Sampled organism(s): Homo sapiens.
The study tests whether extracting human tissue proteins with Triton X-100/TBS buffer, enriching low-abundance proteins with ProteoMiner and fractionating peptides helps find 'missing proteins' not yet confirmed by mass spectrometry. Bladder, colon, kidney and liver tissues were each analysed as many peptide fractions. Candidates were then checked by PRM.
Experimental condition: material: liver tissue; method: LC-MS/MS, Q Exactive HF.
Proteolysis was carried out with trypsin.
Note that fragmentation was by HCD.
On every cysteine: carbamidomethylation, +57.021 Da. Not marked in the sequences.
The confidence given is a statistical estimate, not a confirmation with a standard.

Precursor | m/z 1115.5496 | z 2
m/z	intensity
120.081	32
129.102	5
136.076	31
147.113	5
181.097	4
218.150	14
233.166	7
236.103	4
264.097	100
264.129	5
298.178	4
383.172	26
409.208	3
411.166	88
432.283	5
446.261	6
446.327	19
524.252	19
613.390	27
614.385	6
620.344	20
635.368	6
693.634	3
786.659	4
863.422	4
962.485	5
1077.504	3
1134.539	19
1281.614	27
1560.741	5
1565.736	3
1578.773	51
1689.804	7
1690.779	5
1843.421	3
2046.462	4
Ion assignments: y1 +K at 147.113; y2 +A at 218.150; y4 +TI at 432.283; y6 +GM at 620.344; y8 +QD at 863.422; y9 +V at 962.485; y10 +D at 1077.504; y11 +G at 1134.539; y12 +F at 1281.614; y15 +PTV at 1578.773; b2 +(carb)-GY at 264.097; b3 +F at 411.166; b4 +I at 524.252; y1-H2O at 129.102; y16-NH3 at 1689.804; a2 at 236.103; a3 at 383.172; int(PTV) at 298.178; F immonium at 120.081; Y immonium at 136.076
Interpretation: (carb)-GYFIQPTVFGDVQDGMTIAK (prob. 0.99)
Molecular formula: C101H152N24O31S
Monoisotopic mass: 2229.0776 Da
Source protein: Aldehyde dehydrogenase, mitochondrial (ALDH2, P05091)
Neutral mass: 2229.085 Da
Residues the ladder does not order: G1-Y2, P6-V8, Q13-D14, G15-M16, T17-I18